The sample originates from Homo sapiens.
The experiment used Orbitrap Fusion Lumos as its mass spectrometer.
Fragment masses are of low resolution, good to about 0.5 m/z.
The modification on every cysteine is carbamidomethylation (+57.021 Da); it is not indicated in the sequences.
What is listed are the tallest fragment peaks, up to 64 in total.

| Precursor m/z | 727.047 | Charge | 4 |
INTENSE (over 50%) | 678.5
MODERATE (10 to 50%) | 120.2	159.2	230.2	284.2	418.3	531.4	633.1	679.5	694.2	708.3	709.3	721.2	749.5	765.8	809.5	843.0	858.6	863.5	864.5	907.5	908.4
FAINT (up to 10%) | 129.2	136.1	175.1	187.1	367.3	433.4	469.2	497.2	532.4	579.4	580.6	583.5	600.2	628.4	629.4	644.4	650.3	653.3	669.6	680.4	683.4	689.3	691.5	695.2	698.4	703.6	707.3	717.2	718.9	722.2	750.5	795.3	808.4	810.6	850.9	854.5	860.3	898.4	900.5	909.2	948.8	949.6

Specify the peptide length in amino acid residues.
It contains 24 residues.

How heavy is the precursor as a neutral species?
Take the m/z, subtract 1.00728, multiply what remains by 4, and you get 2904.159 Da.

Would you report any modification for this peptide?
Yes, the peptide carries phosphorylation on S4 and phosphorylation on S5.

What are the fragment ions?
y1 +R 175.1, y3 +NE 418.3, y4 +L 531.4, y5 +F 678.5, y6 +A 749.5, y7 +N 863.5, b2 +GE 187.1, b4 +DS(ph) 469.2, b14++ 843.0, b15++ +E 907.5, b3-H2O 284.2, b12-H3PO4++ 717.2, b15-H3PO4++ 858.6, b15-H2O++ 898.4, a2 159.2, immonium F 120.2, y4 isotope 532.4, y5 isotope 679.5, y6 isotope 750.5, y7 isotope 864.5

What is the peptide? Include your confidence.
GEDS(ph)S(ph)EEKHLEEPGETQNAFLNER (90%); or GEDS(ph)SEEKHLEEPGET(ph)QNAFLNER (5%)
Same sequence; the site is what is uncertain.

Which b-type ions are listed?
b2, b4, b14 and b15.

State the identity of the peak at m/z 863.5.
Ion: y7. m/z: 863.5. Corresponds to the last 7 residues (NAFLNER), charge 1+.

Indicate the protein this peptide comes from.
Secretogranin-1 (CHGB, P05060), residues 179 to 202.

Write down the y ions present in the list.
y1, y3, y4, y5, y6 and y7.